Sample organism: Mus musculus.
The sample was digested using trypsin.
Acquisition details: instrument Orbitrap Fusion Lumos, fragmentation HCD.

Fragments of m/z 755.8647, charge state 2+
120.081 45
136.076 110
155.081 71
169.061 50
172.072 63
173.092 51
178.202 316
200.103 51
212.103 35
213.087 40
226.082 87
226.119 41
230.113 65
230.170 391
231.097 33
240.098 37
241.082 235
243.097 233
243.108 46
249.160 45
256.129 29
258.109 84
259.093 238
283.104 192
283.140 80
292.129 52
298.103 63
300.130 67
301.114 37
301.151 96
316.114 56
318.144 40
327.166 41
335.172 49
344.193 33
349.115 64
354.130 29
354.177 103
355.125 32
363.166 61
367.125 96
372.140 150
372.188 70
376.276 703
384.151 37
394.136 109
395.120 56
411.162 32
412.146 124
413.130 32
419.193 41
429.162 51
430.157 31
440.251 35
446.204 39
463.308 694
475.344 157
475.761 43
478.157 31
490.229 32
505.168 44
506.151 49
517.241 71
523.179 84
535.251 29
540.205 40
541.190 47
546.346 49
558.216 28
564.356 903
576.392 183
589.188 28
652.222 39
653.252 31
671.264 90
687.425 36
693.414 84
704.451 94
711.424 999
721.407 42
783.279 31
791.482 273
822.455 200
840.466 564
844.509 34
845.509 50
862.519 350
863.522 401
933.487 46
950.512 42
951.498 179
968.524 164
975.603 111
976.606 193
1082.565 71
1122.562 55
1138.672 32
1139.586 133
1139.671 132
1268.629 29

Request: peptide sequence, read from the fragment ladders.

At charge 2+, a precursor m/z of 755.8647 gives a neutral mass of 1509.715 Da.

From a start of water plus a proton (19.018), the y ions read from the C-terminal end:
y1 376.276: +357.258 = K(+229.16)
y2 463.308: +87.032 = S
y3 564.356: +101.048 = T
y4 711.424: +147.068 = F
y5 840.466: +129.042 = E
y6 968.524: +128.058 = Q
y7 1082.565: +114.041 = N
y8 1139.586: +57.021 = G
y9 1268.629: +129.043 = E
Gap from the last y ion to MH+: 242.09 = a gap (could be N + Q, in either order)

b series, reading in from the N-terminus, initial value a proton (1.007):
b2 243.097: +242.090 = a gap (could be N + Q, in either order)
b3 372.140: +129.043 = E
b4 429.162: +57.022 = G
b6 671.264: +242.102 = a gap (could be N + Q, in either order)

These singly charged ions give only part of the sequence: (242.090 Da)EGNQEFTSK[+229.1629].

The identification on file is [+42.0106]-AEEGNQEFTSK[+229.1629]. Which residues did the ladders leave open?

Gap 242.090 -> [+42.0106]-AE (242.090)
Calculated mass 1509.715 Da; observed 1509.715 Da.

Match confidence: confident
Peak identities: 376.276 [y1] | 463.308 [y2] | 564.356 [y3] | 711.424 [y4] | 840.466 [y5] | 968.524 [y6] | 1082.565 [y7] | 1139.586 [y8] | 1268.629 [y9] | 243.097 [b2] | 372.140 [b3] | 429.162 [b4] | 671.264 [b6] | 546.346 [y3-H2O] | 693.414 [y4-H2O] | 822.455 [y5-H2O] | 950.512 [y6-H2O] | 951.498 [y6-NH3] | 475.761 [y6-H2O++] | 1122.562 [y8-NH3] | 354.130 [b3-H2O] | 653.252 [b6-H2O] | 783.279 [b7-NH3] | 172.072 [GN internal] | 230.113 [QE-CO internal] | 231.097 [EE-CO internal] | 240.098 [QE-H2O internal] | 241.082 [EE-H2O internal] | 243.108 [NQ internal] | 258.109 [QE internal] | 259.093 [EE internal] | 283.104 [EGN-H2O internal] | 298.103 [EEG-H2O internal] | 300.130 [GNQ internal] | 301.114 [EGN internal] | 316.114 [EEG internal] | 430.157 [EEGN internal] | 120.081 [imm F] | 230.170 [tag ion]